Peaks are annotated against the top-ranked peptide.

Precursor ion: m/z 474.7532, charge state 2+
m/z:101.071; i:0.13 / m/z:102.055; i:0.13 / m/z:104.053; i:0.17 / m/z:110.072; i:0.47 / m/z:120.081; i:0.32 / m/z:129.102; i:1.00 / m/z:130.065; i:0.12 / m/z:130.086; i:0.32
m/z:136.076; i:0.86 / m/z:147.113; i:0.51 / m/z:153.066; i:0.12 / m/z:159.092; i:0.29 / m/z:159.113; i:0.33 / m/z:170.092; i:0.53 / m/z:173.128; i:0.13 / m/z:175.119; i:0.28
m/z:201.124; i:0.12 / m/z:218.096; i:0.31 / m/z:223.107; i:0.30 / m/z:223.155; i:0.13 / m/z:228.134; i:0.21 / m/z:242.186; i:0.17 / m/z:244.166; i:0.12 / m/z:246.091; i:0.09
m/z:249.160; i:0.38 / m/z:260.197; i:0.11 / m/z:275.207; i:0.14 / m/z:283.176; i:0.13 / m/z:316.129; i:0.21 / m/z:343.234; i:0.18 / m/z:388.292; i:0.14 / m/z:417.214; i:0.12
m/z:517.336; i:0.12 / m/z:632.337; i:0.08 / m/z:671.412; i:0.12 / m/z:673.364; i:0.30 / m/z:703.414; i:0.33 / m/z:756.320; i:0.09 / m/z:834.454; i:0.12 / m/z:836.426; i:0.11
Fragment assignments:
147.113 y1
275.207 y2
388.292 y3
517.336 y4
703.414 y5
834.454 y6
246.091 b2
129.102 y1-H2O
130.086 y1-NH3
218.096 a2
102.055 imm E
104.053 imm M
159.092 imm W
Ranking:
  NMWELKK (99%)
Molecular formula: C43H69N11O11S; Precursor error: +2.1 ppm; Intensity explained: 38%; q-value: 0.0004; Protein match: General transcription factor IIF subunit 2 (TfIIFbeta, P41900); Location: 248-254; Protein's organism: Drosophila melanogaster; Residues whose order the peaks leave open: none

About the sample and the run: The analysed material came from Drosophila melanogaster. The peptides come from proteins digested with trypsin. Fragmentation was carried out by HCD, with Q Exactive as the instrument.